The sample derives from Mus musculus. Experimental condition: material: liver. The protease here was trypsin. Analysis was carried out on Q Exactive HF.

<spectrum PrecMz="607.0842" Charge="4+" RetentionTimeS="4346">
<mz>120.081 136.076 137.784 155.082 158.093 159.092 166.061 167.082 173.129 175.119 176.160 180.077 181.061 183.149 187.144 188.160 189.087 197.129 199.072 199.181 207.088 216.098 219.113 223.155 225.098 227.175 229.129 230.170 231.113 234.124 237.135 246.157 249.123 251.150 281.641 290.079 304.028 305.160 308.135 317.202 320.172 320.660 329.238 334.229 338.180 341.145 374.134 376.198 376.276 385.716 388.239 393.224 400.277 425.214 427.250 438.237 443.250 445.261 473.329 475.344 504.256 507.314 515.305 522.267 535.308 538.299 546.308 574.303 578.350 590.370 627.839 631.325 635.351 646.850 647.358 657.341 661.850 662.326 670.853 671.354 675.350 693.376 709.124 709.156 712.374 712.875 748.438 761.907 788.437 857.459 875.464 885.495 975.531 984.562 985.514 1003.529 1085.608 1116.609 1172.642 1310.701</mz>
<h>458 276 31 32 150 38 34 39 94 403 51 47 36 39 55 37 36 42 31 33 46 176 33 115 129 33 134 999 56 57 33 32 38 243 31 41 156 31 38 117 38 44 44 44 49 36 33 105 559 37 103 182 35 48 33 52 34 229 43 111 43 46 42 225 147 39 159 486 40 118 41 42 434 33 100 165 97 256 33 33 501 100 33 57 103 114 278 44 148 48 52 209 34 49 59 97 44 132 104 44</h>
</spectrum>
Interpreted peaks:
230.170,intact tag
675.350,b4
574.303,b3
120.081,Imm-F
635.351,y5
175.119,y1
748.438,y6
251.150,int LH
445.261,b2
522.267,y4
885.495,y7
393.224,y3
216.098,int SQ
657.341,b4-18
546.308,a3
158.093,y1-17
788.437,b5
229.129,y2-17
1116.609,b8
225.098,int HS
317.202,b1
223.155,int LH-28
712.875,b11-18^2+ iso1
376.198,y3-17
1172.642,y10
712.374,b11-18^2+
647.358,a4
661.850,b10-18^2+
1003.529,b7
985.514,b7-18
875.464,b6
338.180,int LHS
984.562,y8
425.214,int HSTV
857.459,b6-18
207.088,int HS-18
1085.608,y9
761.907,b12-18^2+
504.256,y4-18
320.172,int LHS-18
189.087,int ST
975.531,a7
443.250,y7^2+
427.250,b2-18
227.175,int LI
671.354,b10^2+ iso1
199.181,int LI-28
670.853,b10^2+
237.135,int VH
219.113,int FA
246.157,y2
Potential peptides:
  (+229.16)-SQETISQLHSTVHLIEFAR (confident)
Molecular formula: C104[13C]4H174N29[15N]O33; Theoretical neutral mass: 2424.2964 Da; Error: +4.6 ppm; Explained intensity: 69%; Bond coverage: 18 of 18; From protein: Perilipin-2 (Plin2, P43883); Protein's organism: Mus musculus